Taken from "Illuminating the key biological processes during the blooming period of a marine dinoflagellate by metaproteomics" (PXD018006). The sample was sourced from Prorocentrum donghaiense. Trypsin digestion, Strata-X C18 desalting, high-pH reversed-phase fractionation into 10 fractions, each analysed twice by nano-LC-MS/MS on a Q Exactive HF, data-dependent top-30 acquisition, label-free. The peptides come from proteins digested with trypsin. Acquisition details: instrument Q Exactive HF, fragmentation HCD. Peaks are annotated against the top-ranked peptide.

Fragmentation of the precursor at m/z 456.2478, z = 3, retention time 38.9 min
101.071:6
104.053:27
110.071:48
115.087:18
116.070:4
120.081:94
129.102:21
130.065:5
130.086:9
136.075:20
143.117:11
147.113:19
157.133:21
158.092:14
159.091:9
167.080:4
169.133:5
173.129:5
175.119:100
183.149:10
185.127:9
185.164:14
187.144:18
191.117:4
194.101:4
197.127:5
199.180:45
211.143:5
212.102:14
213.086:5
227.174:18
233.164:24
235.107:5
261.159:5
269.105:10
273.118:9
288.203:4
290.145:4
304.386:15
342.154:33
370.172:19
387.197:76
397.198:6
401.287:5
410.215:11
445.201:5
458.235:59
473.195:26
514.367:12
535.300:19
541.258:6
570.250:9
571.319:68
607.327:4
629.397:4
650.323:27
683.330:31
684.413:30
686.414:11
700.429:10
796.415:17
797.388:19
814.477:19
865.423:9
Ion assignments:
mz,ion
175.12,y1+
290.15,y2+
387.20,y3+
194.10,y3++
458.24,y4+
571.32,y5+
342.15,b3+
473.20,b4+
570.25,b5+
683.33,b6+
796.42,b7+
158.09,y1-NH3+
273.12,y2-NH3+
370.17,y3-NH3+
445.20,a4+
157.13,int(LA-CO)
183.15,int(PL-CO)
185.13,int(LA)
199.18,int(LI-CO)
211.14,int(PL)
213.09,int(PD)
227.17,int(LI)
269.11,int(HM)
104.05,Imm-M
110.07,Imm-H
120.08,Imm-F
First choice: FGHMPLILAPDR
Match confidence: 0.99
Modifications: none | Theoretical neutral mass: 1365.7227 Da | Mass error: -0.8 ppm | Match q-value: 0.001 | Precursor neutral mass: 1365.722 Da